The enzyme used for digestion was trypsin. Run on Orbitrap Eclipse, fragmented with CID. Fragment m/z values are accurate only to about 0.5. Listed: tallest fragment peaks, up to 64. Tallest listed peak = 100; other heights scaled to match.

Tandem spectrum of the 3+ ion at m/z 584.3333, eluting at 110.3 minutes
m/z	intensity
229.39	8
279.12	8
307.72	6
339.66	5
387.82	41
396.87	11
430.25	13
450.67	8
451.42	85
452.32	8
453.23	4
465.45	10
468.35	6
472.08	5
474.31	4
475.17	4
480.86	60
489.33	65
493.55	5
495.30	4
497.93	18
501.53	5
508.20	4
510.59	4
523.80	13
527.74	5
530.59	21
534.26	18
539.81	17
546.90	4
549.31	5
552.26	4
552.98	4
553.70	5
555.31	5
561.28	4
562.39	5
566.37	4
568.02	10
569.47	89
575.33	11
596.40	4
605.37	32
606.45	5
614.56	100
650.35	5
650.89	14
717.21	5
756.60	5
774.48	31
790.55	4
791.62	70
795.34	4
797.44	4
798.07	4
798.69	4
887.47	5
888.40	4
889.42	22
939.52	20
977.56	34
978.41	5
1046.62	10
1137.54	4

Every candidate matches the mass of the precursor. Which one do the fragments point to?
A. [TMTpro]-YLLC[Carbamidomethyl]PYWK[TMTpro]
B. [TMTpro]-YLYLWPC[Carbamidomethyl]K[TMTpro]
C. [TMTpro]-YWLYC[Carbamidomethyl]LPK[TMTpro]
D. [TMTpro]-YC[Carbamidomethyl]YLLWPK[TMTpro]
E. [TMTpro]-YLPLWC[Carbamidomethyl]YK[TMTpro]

It is E, [TMTpro]-YLPLWC[Carbamidomethyl]YK[TMTpro]. Matches among the b and y ions: 2 for A, 2 for B, 3 for C, 5 for D and 10 for E.

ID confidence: 0.99
Annotation: 451.42 y1, 452.32 y1 13C, 468.35 b1, 480.86 y4^2, 489.33 b5^2, 569.47 b6^2, 596.40 y2-H2O, 614.56 y2, 650.89 b7^2, 774.48 y3, 791.62 b4, 977.56 b5, 978.41 b5 13C